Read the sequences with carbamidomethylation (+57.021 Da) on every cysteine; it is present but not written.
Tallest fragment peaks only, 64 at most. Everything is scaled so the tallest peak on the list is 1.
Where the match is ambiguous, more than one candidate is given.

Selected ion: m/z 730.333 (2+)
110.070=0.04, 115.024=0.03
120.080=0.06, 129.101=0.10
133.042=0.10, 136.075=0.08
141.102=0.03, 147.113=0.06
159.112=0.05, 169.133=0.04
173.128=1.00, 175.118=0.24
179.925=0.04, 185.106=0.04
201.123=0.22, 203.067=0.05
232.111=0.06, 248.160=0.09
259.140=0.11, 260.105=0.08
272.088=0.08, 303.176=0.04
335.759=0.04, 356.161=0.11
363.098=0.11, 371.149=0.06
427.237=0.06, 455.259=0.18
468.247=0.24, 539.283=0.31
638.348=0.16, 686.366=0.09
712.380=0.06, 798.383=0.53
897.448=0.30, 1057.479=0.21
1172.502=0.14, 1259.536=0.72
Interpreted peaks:
173.13  a2
1259.54  y11
798.38  y7
539.28  y5
897.45  y8
468.25  y4
201.12  b2
1057.48  y9
638.35  y6
1172.50  y10
363.10  SDC internal
133.04  Imm-C(cam)
129.10  y1-H2O
248.16  y2
260.11  CV internal
136.08  Imm-Y
232.11  CV-CO internal
147.11  y1
203.07  SD internal
Proposed peptide: SISDCVCVAGYTK (confident, 99%)
Formula: C60H98N16O22S2
Matched intensity: 76%
Bond coverage: 10 of 12
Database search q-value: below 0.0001
Organism: Toxoplasma gondii
Residues whose order the peaks leave open: S1-I2, G10-Y11

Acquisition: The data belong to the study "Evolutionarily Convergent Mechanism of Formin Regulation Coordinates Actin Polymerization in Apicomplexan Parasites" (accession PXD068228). Organism of origin: Toxoplasma gondii ME49. Experimental condition: strain: ME49; extract: in-gel tryptic digest. Peptides were produced with trypsin as the protease. Instrument = Orbitrap Eclipse.